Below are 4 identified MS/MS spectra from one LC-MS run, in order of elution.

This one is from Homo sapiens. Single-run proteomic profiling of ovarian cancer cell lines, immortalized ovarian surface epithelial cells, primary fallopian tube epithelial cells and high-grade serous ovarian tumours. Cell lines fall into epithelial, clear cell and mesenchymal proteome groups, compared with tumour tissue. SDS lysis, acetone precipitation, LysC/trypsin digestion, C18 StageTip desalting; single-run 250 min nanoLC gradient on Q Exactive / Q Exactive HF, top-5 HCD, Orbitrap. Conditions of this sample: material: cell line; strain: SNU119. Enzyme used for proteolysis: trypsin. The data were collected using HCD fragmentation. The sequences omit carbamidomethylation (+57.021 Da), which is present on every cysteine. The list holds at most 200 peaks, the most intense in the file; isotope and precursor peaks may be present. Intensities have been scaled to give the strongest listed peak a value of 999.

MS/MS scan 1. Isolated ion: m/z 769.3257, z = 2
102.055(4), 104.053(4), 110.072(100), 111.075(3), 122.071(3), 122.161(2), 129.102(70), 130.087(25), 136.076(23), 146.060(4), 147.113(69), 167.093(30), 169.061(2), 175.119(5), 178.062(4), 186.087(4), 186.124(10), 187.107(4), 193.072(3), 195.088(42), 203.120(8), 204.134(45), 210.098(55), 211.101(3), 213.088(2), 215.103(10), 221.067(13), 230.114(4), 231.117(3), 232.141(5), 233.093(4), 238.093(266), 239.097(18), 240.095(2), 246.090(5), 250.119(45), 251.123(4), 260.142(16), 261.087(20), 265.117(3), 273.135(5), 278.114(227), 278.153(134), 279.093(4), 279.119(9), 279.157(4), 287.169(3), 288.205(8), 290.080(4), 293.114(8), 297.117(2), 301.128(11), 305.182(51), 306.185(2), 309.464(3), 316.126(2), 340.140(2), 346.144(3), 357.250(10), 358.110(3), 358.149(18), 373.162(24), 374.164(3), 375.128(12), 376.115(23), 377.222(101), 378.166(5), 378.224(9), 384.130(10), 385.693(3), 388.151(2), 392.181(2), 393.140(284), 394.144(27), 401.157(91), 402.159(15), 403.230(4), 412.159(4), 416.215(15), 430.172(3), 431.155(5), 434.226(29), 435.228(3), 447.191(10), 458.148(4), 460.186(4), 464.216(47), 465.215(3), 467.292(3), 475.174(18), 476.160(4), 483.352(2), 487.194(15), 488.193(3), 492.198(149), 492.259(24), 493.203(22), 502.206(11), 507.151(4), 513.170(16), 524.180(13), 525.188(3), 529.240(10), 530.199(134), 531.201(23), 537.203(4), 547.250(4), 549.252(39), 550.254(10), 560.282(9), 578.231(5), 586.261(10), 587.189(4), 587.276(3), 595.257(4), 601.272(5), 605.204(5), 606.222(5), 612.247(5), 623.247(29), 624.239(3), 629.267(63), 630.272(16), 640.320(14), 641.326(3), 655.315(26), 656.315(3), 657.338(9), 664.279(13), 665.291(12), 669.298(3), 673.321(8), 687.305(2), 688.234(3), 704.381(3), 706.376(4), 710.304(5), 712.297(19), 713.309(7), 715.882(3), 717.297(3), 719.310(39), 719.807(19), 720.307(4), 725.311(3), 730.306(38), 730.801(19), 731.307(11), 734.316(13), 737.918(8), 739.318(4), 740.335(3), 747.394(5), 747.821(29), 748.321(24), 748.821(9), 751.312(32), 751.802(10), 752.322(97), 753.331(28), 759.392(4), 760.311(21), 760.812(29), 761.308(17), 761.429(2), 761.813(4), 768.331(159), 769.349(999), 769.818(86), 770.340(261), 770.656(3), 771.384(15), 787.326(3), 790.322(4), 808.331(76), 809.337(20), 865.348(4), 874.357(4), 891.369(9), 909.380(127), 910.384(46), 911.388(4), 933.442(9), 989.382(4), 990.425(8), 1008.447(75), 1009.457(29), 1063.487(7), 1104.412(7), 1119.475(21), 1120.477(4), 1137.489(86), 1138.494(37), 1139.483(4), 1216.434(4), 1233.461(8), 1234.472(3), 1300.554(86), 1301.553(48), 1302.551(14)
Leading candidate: [Carbamyl]-GHYEVTGSDDETGK (0.99)
Molecular formula: C62H92N18O28
Theoretical neutral mass: 1536.6328 Da
Species: Homo sapiens
Order not shown by the fragments: none
Matched peaks:
| m/z | ion |
|---|---|
| 102.055 | imm(E) |
| 110.072 | imm(H) |
| 111.075 | imm(H) iso1 |
| 129.102 | y1-H2O+ |
| 130.087 | y1-NH3+ |
| 136.076 | imm(Y) |
| 147.113 | y1+ |
| 186.124 | y2-H2O+ |
| 187.107 | y2-NH3+ |
| 204.134 | y2+ |
| 210.098 | a2+ |
| 211.101 | a2+ iso1 |
| 238.093 | b2+ |
| 239.097 | b2+ iso1 |
| 265.117 | internal YE-CO |
| 273.135 | internal HY-CO |
| 287.169 | y3-H2O+ |
| 293.114 | internal YE |
| 301.128 | internal HY |
| 305.182 | y3+ |
| 306.185 | y3+ iso1 |
| 373.162 | a3+ |
| 374.164 | a3+ iso1 |
| 392.181 | internal YEV |
| 401.157 | b3+ |
| 402.159 | b3+ iso1 |
| 412.159 | internal HYE-H2O |
| 416.215 | y4-H2O+ |
| 430.172 | internal HYE |
| 434.226 | y4+ |
| 435.228 | y4+ iso1 |
| 502.206 | a4+ |
| 529.240 | internal HYEV |
| 530.199 | b4+ |
| 531.201 | b4+ iso1 |
| 549.252 | y5+ |
| 550.254 | y5+ iso1 |
| 601.272 | a5+ |
| 629.267 | b5+ |
| 630.272 | b5+ iso1 |
| 664.279 | y6+ |
| 710.304 | y13-H2O++ |
| 719.310 | y13++ |
| 719.807 | y13++ iso1 |
| 720.307 | y13++ iso2 |
| 751.312 | y7+ |
| 760.311 | precursor-H2O++ |
| 760.812 | precursor-NH3++ |
| 761.308 | precursor-NH3++ iso1 |
| 761.813 | precursor-NH3++ iso2 |
| 790.322 | y8-H2O+ |
| 808.331 | y8+ |
| 809.337 | y8+ iso1 |
| 891.369 | y9-H2O+ |
| 909.380 | y9+ |
| 910.384 | y9+ iso1 |
| 911.388 | y9+ iso2 |
| 1008.447 | y10+ |
| 1009.457 | y10+ iso1 |
| 1119.475 | y11-H2O+ |
| 1120.477 | y11-H2O+ iso1 |
| 1137.489 | y11+ |
| 1138.494 | y11+ iso1 |
| 1233.461 | b11+ |
| 1234.472 | b11+ iso1 |
| 1300.554 | y12+ |
| 1301.553 | y12+ iso1 |
| 1302.551 | y12+ iso2 |

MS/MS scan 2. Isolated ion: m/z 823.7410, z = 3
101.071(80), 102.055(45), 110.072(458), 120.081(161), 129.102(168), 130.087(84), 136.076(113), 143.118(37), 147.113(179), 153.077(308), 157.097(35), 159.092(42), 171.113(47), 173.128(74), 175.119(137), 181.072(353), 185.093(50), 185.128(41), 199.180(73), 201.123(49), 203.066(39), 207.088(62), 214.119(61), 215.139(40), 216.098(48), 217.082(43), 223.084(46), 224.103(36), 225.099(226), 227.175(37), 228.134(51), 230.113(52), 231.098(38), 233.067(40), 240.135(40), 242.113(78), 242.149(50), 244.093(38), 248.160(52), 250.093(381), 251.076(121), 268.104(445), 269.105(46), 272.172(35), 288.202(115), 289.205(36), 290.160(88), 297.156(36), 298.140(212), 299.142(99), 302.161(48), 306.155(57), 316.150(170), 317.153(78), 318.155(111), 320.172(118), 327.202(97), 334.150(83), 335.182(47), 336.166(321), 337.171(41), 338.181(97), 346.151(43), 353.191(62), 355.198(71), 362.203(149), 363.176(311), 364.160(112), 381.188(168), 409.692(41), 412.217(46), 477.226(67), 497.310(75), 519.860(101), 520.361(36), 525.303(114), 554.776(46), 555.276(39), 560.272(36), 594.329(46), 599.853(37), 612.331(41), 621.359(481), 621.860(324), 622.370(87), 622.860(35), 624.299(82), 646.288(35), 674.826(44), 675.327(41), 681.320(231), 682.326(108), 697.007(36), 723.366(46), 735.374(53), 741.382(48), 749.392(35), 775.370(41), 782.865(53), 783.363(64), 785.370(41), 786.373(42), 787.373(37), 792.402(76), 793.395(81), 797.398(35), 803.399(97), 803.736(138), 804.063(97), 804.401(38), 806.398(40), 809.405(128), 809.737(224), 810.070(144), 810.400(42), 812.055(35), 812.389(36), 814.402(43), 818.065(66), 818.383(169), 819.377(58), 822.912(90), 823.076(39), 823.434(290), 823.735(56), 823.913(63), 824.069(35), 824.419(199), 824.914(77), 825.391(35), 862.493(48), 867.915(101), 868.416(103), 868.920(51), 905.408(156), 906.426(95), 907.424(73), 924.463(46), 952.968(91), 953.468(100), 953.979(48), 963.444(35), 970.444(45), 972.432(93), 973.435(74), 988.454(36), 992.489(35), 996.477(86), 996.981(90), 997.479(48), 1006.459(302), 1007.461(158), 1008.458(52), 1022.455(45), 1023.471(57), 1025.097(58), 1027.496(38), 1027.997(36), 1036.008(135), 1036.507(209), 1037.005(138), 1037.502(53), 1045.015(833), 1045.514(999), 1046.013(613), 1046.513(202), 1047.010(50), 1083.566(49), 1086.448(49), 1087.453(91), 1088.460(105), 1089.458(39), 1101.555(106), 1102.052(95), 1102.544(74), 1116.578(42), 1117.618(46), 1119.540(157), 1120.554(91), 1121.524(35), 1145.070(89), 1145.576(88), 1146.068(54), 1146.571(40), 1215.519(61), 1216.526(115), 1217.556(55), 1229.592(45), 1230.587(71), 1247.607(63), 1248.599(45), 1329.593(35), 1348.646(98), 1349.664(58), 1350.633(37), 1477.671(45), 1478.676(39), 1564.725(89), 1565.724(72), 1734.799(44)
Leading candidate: [Carbamyl]-HSLPSGLGLSETQITSHGFDNTK (0.99)
Molecular formula: C105H165N31O38
Theoretical neutral mass: 2468.1932 Da
Species: Homo sapiens
Order not shown by the fragments: S10-E11
Matched peaks:
| m/z | ion |
|---|---|
| 101.071 | imm(Q) |
| 102.055 | imm(E) |
| 110.072 | imm(H) |
| 120.081 | imm(F) |
| 129.102 | y1-H2O+ |
| 130.087 | y1-NH3+ |
| 143.118 | internal GL-CO |
| 147.113 | y1+ |
| 153.077 | a1+ |
| 157.097 | internal PS-CO |
| 171.113 | internal GL |
| 173.128 | internal SL-CO |
| 181.072 | b1+ |
| 185.093 | internal PS |
| 201.123 | internal SL |
| 207.088 | internal SH-H2O |
| 215.139 | internal IT |
| 216.098 | internal NT |
| 217.082 | internal SE |
| 224.103 | internal PSG-H2O |
| 225.099 | internal SH |
| 228.134 | internal GLG |
| 230.113 | y4-H2O++ |
| 231.098 | internal ET |
| 242.113 | internal PSG |
| 242.149 | internal QI |
| 248.160 | y2+ |
| 250.093 | b2-H2O+ |
| 268.104 | b2+ |
| 269.105 | b2+ iso1 |
| 353.191 | a3+ |
| 355.198 | internal LPSG |
| 362.203 | y3+ |
| 363.176 | b3-H2O+ |
| 381.188 | b3+ |
| 409.692 | y7++ |
| 412.217 | internal PSGLG |
| 477.226 | y4+ |
| 525.303 | internal PSGLGL |
| 560.272 | y10++ |
| 624.299 | y5+ |
| 674.826 | y12++ |
| 675.327 | y12++ iso1 |
| 681.320 | y6+ |
| 682.326 | y6+ iso1 |
| 697.007 | y20+++ |
| 723.366 | b14-H2O++ |
| 735.374 | b7+ |
| 782.865 | y14++ |
| 783.363 | y14++ iso1 |
| 792.402 | b8+ |
| 818.065 | precursor-NH3+++ |
| 818.383 | y7+ |
| 823.735 | precursor+++ |
| 824.069 | precursor+++ iso1 |
| 867.915 | y16++ |
| 868.416 | y16++ iso1 |
| 868.920 | y16++ iso2 |
| 905.408 | y8+ |
| 924.463 | y17++ |
| 952.968 | y18++ |
| 953.468 | y18++ iso1 |
| 988.454 | y9-H2O+ |
| 996.477 | y19++ |
| 996.981 | y19++ iso1 |
| 997.479 | y19++ iso2 |
| 1006.459 | y9+ |
| 1007.461 | y9+ iso1 |
| 1008.458 | y9+ iso2 |
| 1036.008 | y20-H2O++ |
| 1036.507 | y20-NH3++ |
| 1037.005 | y20-NH3++ iso1 |
| 1037.502 | y20-NH3++ iso2 |
| 1045.015 | y20++ |
| 1045.514 | y20++ iso1 |
| 1046.013 | y20++ iso2 |
| 1046.513 | y20++ iso3 |
| 1101.555 | y21++ |
| 1102.052 | y21++ iso1 |
| 1119.540 | y10+ |
| 1145.070 | y22++ |
| 1145.576 | y22++ iso1 |
| 1146.068 | y22++ iso2 |
| 1146.571 | y22++ iso3 |
| 1229.592 | y11-H2O+ |
| 1230.587 | y11-NH3+ |
| 1247.607 | y11+ |
| 1348.646 | y12+ |
| 1564.725 | y14+ |
| 1565.724 | y14+ iso1 |

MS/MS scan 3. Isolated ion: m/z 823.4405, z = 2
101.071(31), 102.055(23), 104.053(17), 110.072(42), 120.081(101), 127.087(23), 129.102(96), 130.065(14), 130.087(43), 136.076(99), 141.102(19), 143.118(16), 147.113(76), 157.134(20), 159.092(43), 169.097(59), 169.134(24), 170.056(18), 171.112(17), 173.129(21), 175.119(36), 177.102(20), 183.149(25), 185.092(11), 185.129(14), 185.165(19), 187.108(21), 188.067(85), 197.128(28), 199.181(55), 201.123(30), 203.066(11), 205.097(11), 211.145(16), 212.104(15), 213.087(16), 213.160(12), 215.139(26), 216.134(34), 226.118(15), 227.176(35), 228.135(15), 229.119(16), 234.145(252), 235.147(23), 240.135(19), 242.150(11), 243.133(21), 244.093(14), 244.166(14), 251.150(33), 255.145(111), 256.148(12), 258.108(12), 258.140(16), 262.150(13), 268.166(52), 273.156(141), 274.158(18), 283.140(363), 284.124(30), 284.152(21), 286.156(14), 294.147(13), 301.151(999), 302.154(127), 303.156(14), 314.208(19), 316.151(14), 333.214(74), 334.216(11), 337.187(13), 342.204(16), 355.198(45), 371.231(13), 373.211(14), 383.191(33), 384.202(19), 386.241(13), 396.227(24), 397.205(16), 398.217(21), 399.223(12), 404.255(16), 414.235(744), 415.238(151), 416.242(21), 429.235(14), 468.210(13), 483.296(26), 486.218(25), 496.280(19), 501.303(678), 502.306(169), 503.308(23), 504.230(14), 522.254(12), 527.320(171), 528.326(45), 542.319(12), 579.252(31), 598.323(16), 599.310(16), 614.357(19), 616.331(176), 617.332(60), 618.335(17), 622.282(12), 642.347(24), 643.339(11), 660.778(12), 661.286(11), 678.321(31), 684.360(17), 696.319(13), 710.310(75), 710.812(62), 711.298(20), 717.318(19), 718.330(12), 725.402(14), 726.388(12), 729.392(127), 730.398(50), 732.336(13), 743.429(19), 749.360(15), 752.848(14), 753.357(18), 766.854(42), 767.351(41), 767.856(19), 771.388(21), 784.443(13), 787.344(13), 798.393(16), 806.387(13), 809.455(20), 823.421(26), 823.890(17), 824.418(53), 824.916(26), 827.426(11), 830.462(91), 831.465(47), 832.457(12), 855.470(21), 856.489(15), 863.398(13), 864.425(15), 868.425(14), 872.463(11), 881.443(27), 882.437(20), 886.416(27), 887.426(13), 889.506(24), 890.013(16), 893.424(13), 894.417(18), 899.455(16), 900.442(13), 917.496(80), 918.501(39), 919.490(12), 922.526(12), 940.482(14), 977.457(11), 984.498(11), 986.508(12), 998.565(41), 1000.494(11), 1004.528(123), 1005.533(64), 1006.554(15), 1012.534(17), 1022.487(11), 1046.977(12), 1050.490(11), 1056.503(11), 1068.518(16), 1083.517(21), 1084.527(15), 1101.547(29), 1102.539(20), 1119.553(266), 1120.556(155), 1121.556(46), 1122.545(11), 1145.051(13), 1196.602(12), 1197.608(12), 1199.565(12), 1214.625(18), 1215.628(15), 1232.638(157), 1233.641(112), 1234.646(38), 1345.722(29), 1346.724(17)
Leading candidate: [Carbamyl]-GSLLIDSSTIDPAVSK (0.99)
Molecular formula: C70H120N18O27
Theoretical neutral mass: 1644.8570 Da
Species: Homo sapiens
Order not shown by the fragments: G1-S2, T9-I10
Matched peaks:
| m/z | ion |
|---|---|
| 129.102 | y1-H2O+ |
| 130.087 | y1-NH3+ |
| 141.102 | internal PA-CO |
| 143.118 | internal AV-CO |
| 147.113 | y1+ |
| 169.097 | internal PA |
| 170.056 | b2-H2O+ |
| 171.112 | internal AV |
| 173.129 | internal SL-CO |
| 185.092 | internal DP-CO |
| 187.108 | internal VS |
| 188.067 | b2+ |
| 197.128 | internal TI-H2O |
| 199.181 | internal LL-CO |
| 201.123 | internal SL |
| 203.066 | internal DS |
| 213.087 | internal DP |
| 215.139 | internal TI |
| 216.134 | y2-H2O+ |
| 227.176 | internal LL |
| 229.119 | internal ID |
| 234.145 | y2+ |
| 235.147 | y2+ iso1 |
| 268.166 | internal PAV |
| 273.156 | a3+ |
| 274.158 | a3+ iso1 |
| 283.140 | b3-H2O+ |
| 284.124 | internal DPA |
| 301.151 | b3+ |
| 302.154 | b3+ iso1 |
| 303.156 | b3+ iso2 |
| 314.208 | internal SLL |
| 316.151 | internal IDS |
| 333.214 | y3+ |
| 334.216 | y3+ iso1 |
| 342.204 | internal LID |
| 355.198 | internal PAVS |
| 383.191 | internal DPAV |
| 386.241 | y4-H2O+ |
| 396.227 | b4-H2O+ |
| 397.205 | internal IDPA |
| 404.255 | y4+ |
| 414.235 | b4+ |
| 415.238 | b4+ iso1 |
| 416.242 | b4+ iso2 |
| 429.235 | internal LIDS |
| 483.296 | y5-H2O+ |
| 501.303 | y5+ |
| 502.306 | y5+ iso1 |
| 503.308 | y5+ iso2 |
| 527.320 | b5+ |
| 528.326 | b5+ iso1 |
| 598.323 | y6-H2O+ |
| 599.310 | y6-NH3+ |
| 616.331 | y6+ |
| 617.332 | y6+ iso1 |
| 618.335 | y6+ iso2 |
| 642.347 | b6+ |
| 798.393 | b8-H2O+ |
| 830.462 | y8+ |
| 831.465 | y8+ iso1 |
| 899.455 | b9-H2O+ |
| 917.496 | y9+ |
| 918.501 | y9+ iso1 |
| 986.508 | y10-H2O+ |
| 1004.528 | y10+ |
| 1005.533 | y10+ iso1 |
| 1012.534 | b10-H2O+ |
| 1101.547 | y11-H2O+ |
| 1119.553 | y11+ |
| 1120.556 | y11+ iso1 |
| 1121.556 | y11+ iso2 |
| 1214.625 | y12-H2O+ |
| 1215.628 | y12-H2O+ iso1 |
| 1232.638 | y12+ |
| 1233.641 | y12+ iso1 |
| 1234.646 | y12+ iso2 |
| 1345.722 | y13+ |
| 1346.724 | y13+ iso1 |

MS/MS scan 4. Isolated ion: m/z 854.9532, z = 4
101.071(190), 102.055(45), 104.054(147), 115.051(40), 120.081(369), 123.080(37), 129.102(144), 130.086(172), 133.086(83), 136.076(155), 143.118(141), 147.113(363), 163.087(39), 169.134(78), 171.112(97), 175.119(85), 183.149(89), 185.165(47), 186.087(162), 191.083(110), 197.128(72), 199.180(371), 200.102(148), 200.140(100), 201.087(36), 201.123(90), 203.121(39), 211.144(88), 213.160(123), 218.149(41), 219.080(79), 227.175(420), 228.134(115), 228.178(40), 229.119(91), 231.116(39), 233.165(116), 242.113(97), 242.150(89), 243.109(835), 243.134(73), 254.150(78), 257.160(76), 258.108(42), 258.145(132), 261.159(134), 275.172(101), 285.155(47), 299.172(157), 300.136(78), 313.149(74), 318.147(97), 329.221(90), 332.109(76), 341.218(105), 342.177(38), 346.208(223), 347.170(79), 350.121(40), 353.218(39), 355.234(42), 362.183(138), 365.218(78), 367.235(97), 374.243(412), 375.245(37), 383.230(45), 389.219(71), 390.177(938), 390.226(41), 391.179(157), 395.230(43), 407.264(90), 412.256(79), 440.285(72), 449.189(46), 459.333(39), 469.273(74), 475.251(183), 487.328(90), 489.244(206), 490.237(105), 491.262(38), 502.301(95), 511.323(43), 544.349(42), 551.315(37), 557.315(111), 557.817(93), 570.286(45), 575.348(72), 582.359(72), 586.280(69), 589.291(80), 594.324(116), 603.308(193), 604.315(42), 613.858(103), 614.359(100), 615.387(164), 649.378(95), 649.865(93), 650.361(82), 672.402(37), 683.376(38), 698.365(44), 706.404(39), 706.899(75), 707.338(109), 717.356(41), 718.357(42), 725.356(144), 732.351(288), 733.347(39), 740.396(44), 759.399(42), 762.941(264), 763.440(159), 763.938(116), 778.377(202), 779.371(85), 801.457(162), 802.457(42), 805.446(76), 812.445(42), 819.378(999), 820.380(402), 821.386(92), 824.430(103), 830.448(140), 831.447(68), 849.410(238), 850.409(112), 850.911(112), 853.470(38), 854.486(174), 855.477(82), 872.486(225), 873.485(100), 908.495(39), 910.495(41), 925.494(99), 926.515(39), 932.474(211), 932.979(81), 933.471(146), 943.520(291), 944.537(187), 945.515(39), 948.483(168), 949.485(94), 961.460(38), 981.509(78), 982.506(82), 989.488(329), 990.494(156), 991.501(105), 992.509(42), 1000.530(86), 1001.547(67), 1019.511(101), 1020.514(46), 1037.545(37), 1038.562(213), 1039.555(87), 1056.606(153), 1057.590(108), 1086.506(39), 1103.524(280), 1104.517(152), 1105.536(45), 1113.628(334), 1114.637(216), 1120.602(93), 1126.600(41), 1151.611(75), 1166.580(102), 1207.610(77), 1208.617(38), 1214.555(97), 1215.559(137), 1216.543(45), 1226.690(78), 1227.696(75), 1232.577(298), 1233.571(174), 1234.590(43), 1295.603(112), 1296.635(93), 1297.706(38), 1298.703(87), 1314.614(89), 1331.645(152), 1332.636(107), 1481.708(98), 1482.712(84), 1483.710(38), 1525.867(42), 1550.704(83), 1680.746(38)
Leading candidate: ILFLGAGEAALGIANLIVMSMVENGLSEQEAQK (0.99)
Molecular formula: C150H250N38O48S2
Theoretical neutral mass: 3415.7731 Da
Species: Homo sapiens
Order not shown by the fragments: I13-V18, M19-M21
Matched peaks:
| m/z | ion |
|---|---|
| 101.071 | imm(Q) |
| 102.055 | imm(E) |
| 104.054 | imm(M) |
| 120.081 | imm(F) |
| 129.102 | y1-H2O+ |
| 130.086 | y1-NH3+ |
| 143.118 | internal LG-CO |
| 147.113 | y1+ |
| 171.112 | internal LG |
| 185.165 | internal IV-CO |
| 186.087 | internal AN |
| 191.083 | internal MS-CO |
| 199.180 | a2+ |
| 200.102 | internal AQ |
| 200.140 | internal NL-CO |
| 201.087 | internal EA |
| 201.123 | internal LS |
| 203.121 | internal VM-CO |
| 213.160 | internal IV |
| 219.080 | internal MS |
| 227.175 | b2+ |
| 228.134 | internal NL |
| 228.178 | b2+ iso1 |
| 229.119 | internal VE |
| 231.116 | internal VM |
| 233.165 | internal LF-CO |
| 242.150 | internal LGA |
| 257.160 | y2-H2O+ |
| 258.108 | internal EQ |
| 258.145 | y2-NH3+ |
| 261.159 | internal LF |
| 275.172 | y2+ |
| 285.155 | internal NGL |
| 299.172 | internal IAN |
| 300.136 | internal VMS-H2O |
| 318.147 | internal VMS |
| 332.109 | internal MSM-H2O |
| 341.218 | internal NLI |
| 346.208 | y3+ |
| 350.121 | internal MSM |
| 355.234 | internal ALGI |
| 374.243 | b3+ |
| 375.245 | b3+ iso1 |
| 389.219 | internal FLGA |
| 390.226 | internal FLGA iso1 |
| 412.256 | internal IANL |
| 440.285 | internal NLIV |
| 449.189 | internal VMSM |
| 459.333 | a4+ |
| 475.251 | y4+ |
| 487.328 | b4+ |
| 544.349 | b5+ |
| 586.280 | y5-NH3+ |
| 603.308 | y5+ |
| 604.315 | y5+ iso1 |
| 615.387 | b6+ |
| 672.402 | b7+ |
| 732.351 | y6+ |
| 801.457 | b8+ |
| 802.457 | b8+ iso1 |
| 819.378 | y7+ |
| 820.380 | y7+ iso1 |
| 821.386 | y7+ iso2 |
| 872.486 | b9+ |
| 873.485 | b9+ iso1 |
| 932.474 | y8+ |
| 933.471 | y8+ iso1 |
| 943.520 | b10+ |
| 989.488 | y9+ |
| 990.494 | y9+ iso1 |
| 991.501 | y9+ iso2 |
| 992.509 | y9+ iso3 |
| 1056.606 | b11+ |
| 1086.506 | y10-NH3+ |
| 1103.524 | y10+ |
| 1113.628 | b12+ |
| 1114.637 | b12+ iso1 |
| 1214.555 | y11-H2O+ |
| 1215.559 | y11-H2O+ iso1 |
| 1232.577 | y11+ |
| 1233.571 | y11+ iso1 |
| 1314.614 | y12-NH3+ |
| 1331.645 | y12+ |
| 1680.746 | y15+ |